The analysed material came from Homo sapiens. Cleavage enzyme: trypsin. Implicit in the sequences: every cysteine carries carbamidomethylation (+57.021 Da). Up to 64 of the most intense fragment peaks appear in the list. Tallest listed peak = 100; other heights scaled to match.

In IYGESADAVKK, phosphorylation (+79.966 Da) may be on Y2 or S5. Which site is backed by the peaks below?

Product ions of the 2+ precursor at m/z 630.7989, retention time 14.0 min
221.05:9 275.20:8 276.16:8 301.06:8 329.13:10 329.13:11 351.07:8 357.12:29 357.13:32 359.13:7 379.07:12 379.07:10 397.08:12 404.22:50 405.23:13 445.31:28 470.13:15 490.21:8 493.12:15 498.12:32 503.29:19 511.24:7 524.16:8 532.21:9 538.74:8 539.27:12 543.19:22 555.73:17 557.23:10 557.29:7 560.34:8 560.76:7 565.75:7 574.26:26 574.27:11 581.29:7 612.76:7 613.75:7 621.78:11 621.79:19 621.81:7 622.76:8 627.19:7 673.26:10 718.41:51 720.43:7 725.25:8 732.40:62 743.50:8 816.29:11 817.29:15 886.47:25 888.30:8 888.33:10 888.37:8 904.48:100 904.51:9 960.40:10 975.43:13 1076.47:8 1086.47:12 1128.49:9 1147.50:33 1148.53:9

With the modification on Y2 there is a fit to b_2 at 357.12, y_7 at 718.41 and y_9 at 904.48; with it on S5 there is not. The modification is on Y2: IY[Phospho]GESADAVKK.

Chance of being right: 0.99
Annotated peaks: [(329.13, "a_2"), (357.12, "b_2"), (445.31, "y_4"), (543.19, "b_4"), (560.34, "y_5"), (565.75, "y_10-NH3 2+"), (574.26, "y_10 2+"), (621.79, "parent-H2O 2+"), (718.41, "y_7"), (816.29, "b_7"), (886.47, "y_9-H2O"), (904.48, "y_9"), (1147.50, "y_10")]